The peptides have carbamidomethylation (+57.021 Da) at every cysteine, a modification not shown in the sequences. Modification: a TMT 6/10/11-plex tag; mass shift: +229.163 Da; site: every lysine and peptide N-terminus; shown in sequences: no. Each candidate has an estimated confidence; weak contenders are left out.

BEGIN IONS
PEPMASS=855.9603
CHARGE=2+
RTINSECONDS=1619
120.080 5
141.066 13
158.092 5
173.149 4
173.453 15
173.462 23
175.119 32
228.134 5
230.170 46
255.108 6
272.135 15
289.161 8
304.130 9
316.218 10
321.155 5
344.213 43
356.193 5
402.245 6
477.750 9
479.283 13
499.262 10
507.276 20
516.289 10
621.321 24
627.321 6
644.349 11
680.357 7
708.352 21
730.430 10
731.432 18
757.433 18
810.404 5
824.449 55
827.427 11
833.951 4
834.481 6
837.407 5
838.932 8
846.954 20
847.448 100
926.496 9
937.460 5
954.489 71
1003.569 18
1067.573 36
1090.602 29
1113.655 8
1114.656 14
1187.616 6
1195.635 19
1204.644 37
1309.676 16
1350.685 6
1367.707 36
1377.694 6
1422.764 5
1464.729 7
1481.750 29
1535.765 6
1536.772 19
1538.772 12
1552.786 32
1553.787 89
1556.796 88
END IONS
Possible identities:
#1 NYNSFVLQNLNR [high, 99%]
Elemental formula: C73[13C]4H120N21[15N]O22 | Monoisotopic mass: 1709.9052 Da | Error: +0.5 ppm | Intensity explained: 59% | Bonds covered: 10 of 11 | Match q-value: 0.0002 | Protein: Calicin (CCIN, Q13939) | Location: 9-20
Marked peaks: Imm-F = 120.080, y1-NH3 = 158.092, y1 = 175.119, int. NL = 228.134, tag ion = 230.170, y2-NH3 = 272.135, y2 = 289.161, a1 = 316.218, b1 = 344.213, int. LQN = 356.193, y3 = 402.245, a2 = 479.283, y4-NH3 = 499.262, b2 = 507.276, y4 = 516.289, b3 = 621.321, y5-NH3 = 627.321, y5 = 644.349, a4 = 680.357, b4 = 708.352, y6 = 757.433, b5-H2O = 837.407, parent-H2O++ = 846.954, parent-NH3++ = 847.448, a6 = 926.496, b6-NH3 = 937.460, b6 = 954.489, y8 = 1003.569, b7 = 1067.573, y9 = 1090.602, y10-NH3 = 1187.616, b8 = 1195.635, y10 = 1204.644, b9 = 1309.676, y11-NH3 = 1350.685, y11 = 1367.707, b10 = 1422.764

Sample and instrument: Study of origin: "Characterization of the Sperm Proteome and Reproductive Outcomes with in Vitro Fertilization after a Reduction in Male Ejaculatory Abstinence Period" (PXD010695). Sample organism: Homo sapiens. The sample: material: sperm from semen; clinical group: normal. Enzyme used for proteolysis: trypsin. Mass spectrometer: Orbitrap Fusion. Fragmentation method: HCD.